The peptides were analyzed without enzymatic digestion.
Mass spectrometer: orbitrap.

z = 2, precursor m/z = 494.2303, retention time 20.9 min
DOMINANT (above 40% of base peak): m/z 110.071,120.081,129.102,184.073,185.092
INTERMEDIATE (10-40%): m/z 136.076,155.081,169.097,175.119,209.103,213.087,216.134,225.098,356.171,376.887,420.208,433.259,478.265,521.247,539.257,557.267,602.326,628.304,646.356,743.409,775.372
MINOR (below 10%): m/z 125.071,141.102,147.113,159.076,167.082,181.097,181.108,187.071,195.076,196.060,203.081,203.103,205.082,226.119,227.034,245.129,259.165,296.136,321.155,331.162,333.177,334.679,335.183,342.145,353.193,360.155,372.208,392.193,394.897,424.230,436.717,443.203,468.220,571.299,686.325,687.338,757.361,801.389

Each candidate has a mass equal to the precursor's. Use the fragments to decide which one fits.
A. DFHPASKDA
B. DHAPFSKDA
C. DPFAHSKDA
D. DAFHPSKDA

C. Count of matched b and y ions: 5 for A, 5 for B, 10 for C and 7 for D.

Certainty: very strong
Ions assigned:
120.081 immonium F
110.071 immonium H
185.092 a2+
557.267 y5+
213.087 b2+
628.304 y6+
775.372 y7+
356.171 int(FAH)
539.257 y5-H2O+
420.208 y4+
360.155 b3+
436.717 y8++
205.082 y2+
331.162 int(SKD)
353.193 int(HSK)
392.193 b7++
424.230 int(AHSK)
335.183 int(HSK-H2O)
757.361 y7-H2O+
333.177 y3+
187.071 y2-H2O+
468.220 int(HSKD)
443.203 int(FAHS)
342.145 b3-H2O+
195.076 b2-H2O+
296.136 int(AHS)